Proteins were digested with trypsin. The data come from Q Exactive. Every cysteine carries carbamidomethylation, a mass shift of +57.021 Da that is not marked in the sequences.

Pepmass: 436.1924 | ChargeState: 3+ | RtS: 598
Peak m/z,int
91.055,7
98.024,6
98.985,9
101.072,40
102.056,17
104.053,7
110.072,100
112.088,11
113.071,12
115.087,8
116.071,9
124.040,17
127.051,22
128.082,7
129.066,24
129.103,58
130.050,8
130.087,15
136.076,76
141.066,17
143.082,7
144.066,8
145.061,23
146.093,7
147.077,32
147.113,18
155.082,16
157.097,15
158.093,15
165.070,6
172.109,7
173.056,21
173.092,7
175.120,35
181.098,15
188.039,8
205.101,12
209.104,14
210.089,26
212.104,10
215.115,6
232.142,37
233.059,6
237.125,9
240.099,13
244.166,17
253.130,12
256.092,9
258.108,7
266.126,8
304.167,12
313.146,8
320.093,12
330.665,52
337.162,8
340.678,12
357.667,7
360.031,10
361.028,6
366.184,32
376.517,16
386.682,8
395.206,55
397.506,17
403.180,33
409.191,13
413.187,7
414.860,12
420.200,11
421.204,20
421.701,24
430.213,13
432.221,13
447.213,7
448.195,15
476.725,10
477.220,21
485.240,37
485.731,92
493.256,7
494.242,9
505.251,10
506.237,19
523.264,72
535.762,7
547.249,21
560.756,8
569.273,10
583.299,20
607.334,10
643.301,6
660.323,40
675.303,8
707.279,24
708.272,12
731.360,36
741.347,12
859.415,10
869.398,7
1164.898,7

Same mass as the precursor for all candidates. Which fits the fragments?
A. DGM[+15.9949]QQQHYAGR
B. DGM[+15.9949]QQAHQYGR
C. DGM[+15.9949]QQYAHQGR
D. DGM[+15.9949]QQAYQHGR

Result: B, DGM[+15.9949]QQAHQYGR. Counting the matched b and y ions gives 9 for A, 13 for B, 9 for C and 11 for D.

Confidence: 0.99
Labelled peaks:
y1+	175.120
y2+	232.142
y3+	395.206
y4+	523.264
y5+	660.323
y5++	330.665
y6+	731.360
y6++	366.184
y7+	859.415
y7++	430.213
y8++	494.242
b2+	173.056
b3+	320.093
y1-NH3+	158.093
y2-NH3+	215.115
y4-H2O+	505.251
y4-NH3+	506.237
y5-NH3+	643.301
y6-NH3++	357.667
y7-NH3++	421.701
y8-NH3++	485.731
b3-CH4SO+	256.092
a2+	145.061
precursor-CH4SO+++	414.860
internal-AH	209.104
internal-HQ	266.126
internal-QAH	337.162
immonium Q	101.072
immonium M	104.053
immonium H	110.072
immonium R-NH3	112.088
immonium Y	136.076